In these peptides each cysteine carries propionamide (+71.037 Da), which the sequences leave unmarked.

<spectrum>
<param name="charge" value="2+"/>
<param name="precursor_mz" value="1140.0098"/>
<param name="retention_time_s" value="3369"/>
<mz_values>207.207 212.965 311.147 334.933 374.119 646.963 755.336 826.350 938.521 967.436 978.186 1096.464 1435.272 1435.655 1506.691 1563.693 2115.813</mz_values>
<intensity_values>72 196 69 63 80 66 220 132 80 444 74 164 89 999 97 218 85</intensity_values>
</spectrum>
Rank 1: SLAADEEGAPELEPDYCTAAR (confidence 90%)
Mods: only the fixed ones
Chemical formula: C95H147N25O38S
Precursor mass error: -0.4 ppm
Matched intensity: 75%
Source protein: ARVCF delta catenin family member (ARVCF, A0A3Q1LPQ8)
Location: 277-297
Taxon: Bos taurus
Order not fixed by the main ion series: S1-E7, P10-L12, P14-D15, Y16-R21
Peak labels: 1435.655 [y12], 967.436 [y8], 755.336 [y6], 1563.693 [y14], 1096.464 [y9], 826.350 [b9-18], 1506.691 [y13], 374.119 [internal DEE]

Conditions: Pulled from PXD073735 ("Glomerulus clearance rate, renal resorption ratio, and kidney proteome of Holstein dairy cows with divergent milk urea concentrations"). The sample was sourced from Bos taurus. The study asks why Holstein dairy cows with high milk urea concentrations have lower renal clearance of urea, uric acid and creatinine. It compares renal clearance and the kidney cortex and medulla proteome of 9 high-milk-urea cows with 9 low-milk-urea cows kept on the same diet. The sample: strain: German Holstein; material: kidney cortex and medulla; medium: total mixed ration, 15% crude protein. enzyme=trypsin. Tandem mass spectra were obtained on Q Exactive HF.